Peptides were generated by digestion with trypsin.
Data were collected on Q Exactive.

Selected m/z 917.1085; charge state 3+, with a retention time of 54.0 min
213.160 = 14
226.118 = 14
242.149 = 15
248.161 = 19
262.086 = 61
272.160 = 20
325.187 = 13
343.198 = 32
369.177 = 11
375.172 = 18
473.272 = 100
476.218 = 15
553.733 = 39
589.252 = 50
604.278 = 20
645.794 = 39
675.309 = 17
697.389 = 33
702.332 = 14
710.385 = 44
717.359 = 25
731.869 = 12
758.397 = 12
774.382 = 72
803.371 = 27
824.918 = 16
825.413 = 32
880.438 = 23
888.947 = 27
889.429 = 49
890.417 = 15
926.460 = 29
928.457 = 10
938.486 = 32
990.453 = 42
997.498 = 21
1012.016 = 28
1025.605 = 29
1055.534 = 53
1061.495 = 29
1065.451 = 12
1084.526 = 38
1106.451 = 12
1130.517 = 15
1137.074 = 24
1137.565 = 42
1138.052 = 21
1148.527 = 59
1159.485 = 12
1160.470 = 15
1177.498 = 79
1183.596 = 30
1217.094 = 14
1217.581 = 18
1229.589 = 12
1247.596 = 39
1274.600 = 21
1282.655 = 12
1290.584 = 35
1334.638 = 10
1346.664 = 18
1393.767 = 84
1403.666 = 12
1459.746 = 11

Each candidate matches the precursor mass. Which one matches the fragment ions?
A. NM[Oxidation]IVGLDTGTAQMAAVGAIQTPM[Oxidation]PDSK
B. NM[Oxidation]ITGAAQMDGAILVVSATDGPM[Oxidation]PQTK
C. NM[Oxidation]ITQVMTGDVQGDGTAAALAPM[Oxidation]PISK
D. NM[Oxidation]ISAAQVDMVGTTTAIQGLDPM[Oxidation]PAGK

Final answer: B, NM[Oxidation]ITGAAQMDGAILVVSATDGPM[Oxidation]PQTK.

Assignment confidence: almost certain
Annotated peaks:
ion	m/z
internal-LV	213.160
internal-PQ	226.118
internal-GAI	242.149
y2	248.161
b2	262.086
b3	375.172
y4	473.272
b4	476.218
b6	604.278
b7	675.309
y7-CH4SO	710.385
y6	717.359
y7	774.382
b8	803.371
y8-CH4SO	825.413
y9-CH4SO	926.460
y9	990.453
y10-CH4SO	997.498
y10	1061.495
y11-CH4SO	1084.526
b11	1106.451
y11-H2O	1130.517
y23^2	1137.565
y11	1148.527
b12-H2O	1159.485
b12-NH3	1160.470
b12	1177.498
y12-CH4SO	1183.596
y12-H2O	1229.589
y12	1247.596
b13	1290.584
y13	1346.664
b14	1403.666
y14	1459.746
Further peaks fit a co-eluting peptide: SLAAVPGVDPASLGTAPLAK [z=2] - b3 272.160, b4 343.198, y11 1025.605, y15 1393.767